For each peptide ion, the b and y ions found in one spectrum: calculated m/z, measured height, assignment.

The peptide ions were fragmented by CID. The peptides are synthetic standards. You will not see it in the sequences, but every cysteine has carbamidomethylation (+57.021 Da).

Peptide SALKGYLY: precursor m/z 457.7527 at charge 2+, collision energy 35
159.0764  7 [b2+]
182.0812  56 [y1+]
272.1605  3 [b3+]
295.1652  7 [y2+]
367.2158  4 [b7++]
378.7182  2 [y6++]
400.2554  5 [b4+]
414.2367  5 [y7++]
515.2500  4 [y4+]
620.3402  9 [b6+]
643.3450  8 [y5+]
733.4243  100 [b7+]
756.4291  31 [y6+]

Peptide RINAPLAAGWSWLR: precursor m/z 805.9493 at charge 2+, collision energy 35
270.1924  6 [b2+]
368.7269  6 [b7++]
384.2354  19 [b3+]
432.7561  6 [b9++]
438.2298  6 [y7++]
455.2725  19 [b4+]
474.2823  12 [y3+]
525.7958  12 [b10++]
530.2903  6 [y9++]
561.3143  12 [y4+]
569.3118  12 [b11++]
662.3515  12 [b12++]
665.4093  25 [b6+]
671.3568  12 [y12++]
718.8935  19 [b13++]
727.8988  6 [y13++]
736.4464  50 [b7+]
747.3937  12 [y5+]
864.5050  44 [b9+]
875.4523  19 [y7+]
946.4894  19 [y8+]
1050.5844  50 [b10+]
1137.6163  50 [b11+]
1156.6262  100 [y10+]
1227.6633  38 [y11+]
1323.6957  38 [b12+]
1341.7062  44 [y12+]
1436.7798  75 [b13+]
1454.7903  56 [y13+]

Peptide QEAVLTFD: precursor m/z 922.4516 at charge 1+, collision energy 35
281.1132  4 [y2+]
329.1456  10 [b3+]
382.1609  10 [y3+]
428.2140  24 [b4+]
495.2449  24 [y4+]
541.2980  43 [b5+]
594.3134  28 [y5+]
642.3457  76 [b6+]
665.3505  25 [y6+]
789.4141  100 [b7+]
794.3931  7 [y7+]

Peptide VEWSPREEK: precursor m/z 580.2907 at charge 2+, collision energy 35
229.1183  10 [b2+]
276.1554  11 [y2+]
415.1976  4 [b3+]
466.2352  100 [y7++]
502.2296  6 [b4+]
507.2380  1 [b8++]
530.7565  17 [y8++]
561.2991  1 [y4+]
658.3519  29 [y5+]
745.3839  36 [y6+]
755.3835  2 [b6+]
884.4261  34 [b7+]
931.4632  46 [y7+]
1013.4687  9 [b8+]
1060.5059  2 [y8+]

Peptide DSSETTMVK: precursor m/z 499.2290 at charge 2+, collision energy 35
147.1128  11 [y1+]
203.0663  27 [b2+]
246.1812  11 [y2+]
290.0983  2 [b3+]
377.2217  11 [y3+]
398.1995  20 [y7++]
419.1409  11 [b4+]
441.7155  13 [y8++]
478.2694  29 [y4+]
520.1885  7 [b5+]
579.3171  44 [y5+]
621.2362  4 [b6+]
708.3597  31 [y6+]
752.2767  7 [b7+]
795.3917  100 [y7+]
851.3452  31 [b8+]

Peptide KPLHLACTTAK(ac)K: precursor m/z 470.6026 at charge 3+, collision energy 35
147.1128  3 [y1+]
226.1550  2 [b2+]
238.6526  2 [b4++]
245.1552  3 [y4++]
295.1947  13 [b5++]
295.6790  1 [y5++]
317.2183  12 [y2+]
330.7132  53 [b6++]
339.2391  4 [b3+]
375.6944  26 [y6++]
388.2554  29 [y3+]
411.2129  41 [y7++]
461.2524  26 [b8++]
476.2980  15 [b4+]
489.3031  33 [y4+]
511.7762  8 [b9++]
536.2844  15 [y9++]
547.2948  4 [b10++]
589.3820  8 [b5+]
590.3508  46 [y5+]
592.8264  9 [y10++]
632.3475  16 [b11++]
641.3528  100 [y11++]
660.4191  10 [b6+]
750.3815  56 [y6+]
820.4498  4 [b7+]
821.4186  17 [y7+]
934.5026  4 [y8+]
1093.5823  2 [b10+]

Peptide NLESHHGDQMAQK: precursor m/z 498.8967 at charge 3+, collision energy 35
228.1343  10 [b2+]
346.2085  2 [y3+]
357.1768  4 [b3+]
359.6670  2 [b6++]
445.6912  5 [b8++]
457.7111  4 [y8++]
477.2490  3 [y4+]
509.7205  2 [b9++]
526.2405  8 [y9++]
569.7565  22 [y10++]
575.2407  2 [b10++]
605.3076  5 [y5+]
610.7593  5 [b11++]
634.2778  100 [y11++]
674.7886  9 [b12++]
690.8199  7 [y12++]
777.3560  5 [y7+]
914.4149  3 [y8+]

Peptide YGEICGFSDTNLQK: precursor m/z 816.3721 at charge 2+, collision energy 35
275.1714  2 [y2+]
350.1347  27 [b3+]
388.2554  8 [y3+]
463.2187  18 [b4+]
502.2984  9 [y4+]
505.2511  1 [y9++]
585.2664  6 [y10++]
603.3461  14 [y5+]
623.2494  11 [b5+]
641.8085  9 [y11++]
680.2708  4 [b6+]
706.3297  4 [y12++]
718.3730  15 [y6+]
734.8405  3 [y13++]
805.4050  50 [y7+]
827.3392  5 [b7+]
914.3713  7 [b8+]
952.4734  20 [y8+]
1009.4949  86 [y9+]
1029.3982  12 [b9+]
1130.4459  3 [b10+]
1169.5255  100 [y10+]
1244.4888  4 [b11+]
1282.6096  18 [y11+]
1357.5729  9 [b12+]
1468.6737  5 [y13+]
1485.6315  13 [b13+]

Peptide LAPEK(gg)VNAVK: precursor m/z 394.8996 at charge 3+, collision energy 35
185.1284  11 [b2+]
317.2183  1 [y3+]
327.1845  2 [b5++]
376.7187  3 [b6++]
386.7374  3 [y6++]
411.2238  1 [b4+]
431.2613  3 [y4+]
469.2587  1 [b8++]
499.7851  100 [y8++]
530.3297  1 [y5+]
535.3036  5 [y9++]

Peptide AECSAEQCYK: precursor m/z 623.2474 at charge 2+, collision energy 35
201.0870  5 [b2+]
310.1761  7 [y2+]
361.1176  15 [b3+]
448.1497  5 [b4+]
470.2068  18 [y3+]
519.1868  12 [b5+]
523.2075  100 [y8++]
587.7288  2 [y9++]
598.2654  24 [y4+]
648.2294  10 [b6+]
727.3079  33 [y5+]
776.2880  9 [b7+]
798.3451  21 [y6+]
885.3771  36 [y7+]
936.3186  7 [b8+]
1045.4077  24 [y8+]
1099.3820  12 [b9+]